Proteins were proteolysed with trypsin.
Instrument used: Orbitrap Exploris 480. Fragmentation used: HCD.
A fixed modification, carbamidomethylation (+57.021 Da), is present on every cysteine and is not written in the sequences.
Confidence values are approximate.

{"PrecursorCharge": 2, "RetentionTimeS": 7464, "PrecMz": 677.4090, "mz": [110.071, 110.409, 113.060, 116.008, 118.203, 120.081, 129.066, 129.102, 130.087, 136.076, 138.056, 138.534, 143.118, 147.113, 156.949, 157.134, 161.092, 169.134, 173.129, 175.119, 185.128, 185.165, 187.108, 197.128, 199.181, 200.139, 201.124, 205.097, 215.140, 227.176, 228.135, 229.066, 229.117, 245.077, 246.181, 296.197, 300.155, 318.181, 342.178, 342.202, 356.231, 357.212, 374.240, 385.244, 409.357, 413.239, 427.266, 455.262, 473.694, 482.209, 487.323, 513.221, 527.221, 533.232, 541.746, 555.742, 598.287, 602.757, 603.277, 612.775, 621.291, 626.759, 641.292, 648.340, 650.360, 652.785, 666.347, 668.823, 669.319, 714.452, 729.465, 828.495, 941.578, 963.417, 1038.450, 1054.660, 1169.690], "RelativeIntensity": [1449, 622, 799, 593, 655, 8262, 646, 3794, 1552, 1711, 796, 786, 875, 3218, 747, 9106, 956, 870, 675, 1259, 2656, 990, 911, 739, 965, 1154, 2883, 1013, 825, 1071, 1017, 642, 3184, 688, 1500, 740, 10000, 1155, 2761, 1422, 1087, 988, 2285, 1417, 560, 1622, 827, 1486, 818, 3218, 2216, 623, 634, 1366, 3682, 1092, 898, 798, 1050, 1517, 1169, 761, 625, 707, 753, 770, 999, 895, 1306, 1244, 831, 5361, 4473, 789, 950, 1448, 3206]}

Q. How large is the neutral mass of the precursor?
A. 1352.803 Da, calculated as (m/z − 1.00728) × 2.

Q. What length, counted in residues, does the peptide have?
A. 12 amino acid residues.

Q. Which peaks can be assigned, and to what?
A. y1 +K (147.113) | y2 +V (246.181) | y3 +Q (374.240) | y4 +L (487.323) | y6 +NL (714.452) | y7 +N (828.495) | y8 +I (941.578) | y9 +L (1054.660) | y10 +D (1169.690) | b2 +AI (185.128) | b3 +D (300.155) | b4 +L (413.239) | y1-H2O (129.102) | y1-NH3 (130.087) | y3-H2O (356.231) | y3-NH3 (357.212) | a2 (157.134) | a4 (385.244) | internal-INN (342.178) | internal-IDL (342.202) | internal-LINN (455.262)

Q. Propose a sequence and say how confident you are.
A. AIDLINNLLQVK
ID confidence: almost certain
Other possibilities: none

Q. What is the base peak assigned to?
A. Peak m/z 300.155 -> b3: the first 3 residues (AID), charge 1+.